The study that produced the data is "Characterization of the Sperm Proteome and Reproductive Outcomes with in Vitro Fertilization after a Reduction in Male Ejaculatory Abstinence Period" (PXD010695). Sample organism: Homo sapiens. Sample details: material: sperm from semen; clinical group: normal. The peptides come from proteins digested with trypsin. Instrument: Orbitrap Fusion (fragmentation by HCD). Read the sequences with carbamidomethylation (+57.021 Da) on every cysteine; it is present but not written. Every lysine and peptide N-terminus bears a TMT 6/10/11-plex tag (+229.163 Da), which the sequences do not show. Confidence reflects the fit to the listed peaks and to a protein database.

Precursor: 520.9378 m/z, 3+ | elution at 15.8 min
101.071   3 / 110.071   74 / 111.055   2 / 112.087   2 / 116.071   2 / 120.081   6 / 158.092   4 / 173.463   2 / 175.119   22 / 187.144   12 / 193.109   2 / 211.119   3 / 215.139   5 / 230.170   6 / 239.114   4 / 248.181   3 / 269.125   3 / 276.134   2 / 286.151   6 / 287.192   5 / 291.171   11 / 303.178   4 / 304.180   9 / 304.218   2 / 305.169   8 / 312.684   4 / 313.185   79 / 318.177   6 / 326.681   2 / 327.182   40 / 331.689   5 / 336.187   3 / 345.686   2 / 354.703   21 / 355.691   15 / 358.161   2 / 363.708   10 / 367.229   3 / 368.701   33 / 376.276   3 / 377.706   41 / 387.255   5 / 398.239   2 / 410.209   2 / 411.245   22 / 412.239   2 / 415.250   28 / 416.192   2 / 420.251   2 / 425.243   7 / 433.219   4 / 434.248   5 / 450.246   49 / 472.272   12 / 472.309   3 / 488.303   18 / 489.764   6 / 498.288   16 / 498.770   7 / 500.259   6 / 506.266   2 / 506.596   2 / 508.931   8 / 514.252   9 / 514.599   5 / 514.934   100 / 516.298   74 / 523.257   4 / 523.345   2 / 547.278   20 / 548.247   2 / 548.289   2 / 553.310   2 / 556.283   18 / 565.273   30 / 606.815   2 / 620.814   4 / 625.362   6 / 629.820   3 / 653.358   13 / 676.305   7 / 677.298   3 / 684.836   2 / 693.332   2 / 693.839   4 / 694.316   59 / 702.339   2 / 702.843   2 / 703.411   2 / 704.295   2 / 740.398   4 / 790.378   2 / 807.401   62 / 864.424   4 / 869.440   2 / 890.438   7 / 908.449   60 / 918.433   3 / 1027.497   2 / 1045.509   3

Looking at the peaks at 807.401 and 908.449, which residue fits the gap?
Spacing 101.048 -> threonine (T), residue mass 101.048.

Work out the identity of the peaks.
* 175.119 = y1+
* 303.178 = y2+
* 450.246 = y3+
* 565.273 = y4+
* 694.316 = y5+
* 807.401 = y6+
* 908.449 = y7+
* 1045.509 = y8+
* 523.257 = y8++
* 287.192 = b1+
* 415.250 = b2+
* 516.298 = b3+
* 653.358 = b4+
* 327.182 = b4++
* 377.706 = b5++
* 434.248 = b6++
* 498.770 = b7++
* 556.283 = b8++
* 629.820 = b9++
* 158.092 = y1-NH3+
* 286.151 = y2-NH3+
* 433.219 = y3-NH3+
* 548.247 = y4-NH3+
* 676.305 = y5-H2O+
* 790.378 = y6-NH3+
* 890.438 = y7-H2O+
* 1027.497 = y8-H2O+
* 514.252 = y8-H2O++
* 498.288 = b3-H2O+
* 318.177 = b4-H2O++
* 368.701 = b5-H2O++
* 425.243 = b6-H2O++
* 489.764 = b7-H2O++
* 547.278 = b8-H2O++
* 620.814 = b9-H2O++
* 684.836 = b10-H2O++
* 387.255 = a2+
* 488.303 = a3+
* 625.362 = a4+
* 514.934 = prec-H2O+++
* 187.144 = internal TL-CO
* 211.119 = internal TH-CO
* 215.139 = internal TL
* 239.114 = internal TH
* 276.134 = internal FQ
* 358.161 = internal LED
* 101.071 = imm Q
* 110.071 = imm H
* 112.087 = imm R-NH3
* 120.081 = imm F
* 230.170 = whole tag

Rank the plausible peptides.
  GQTHTLEDFQR, 0.99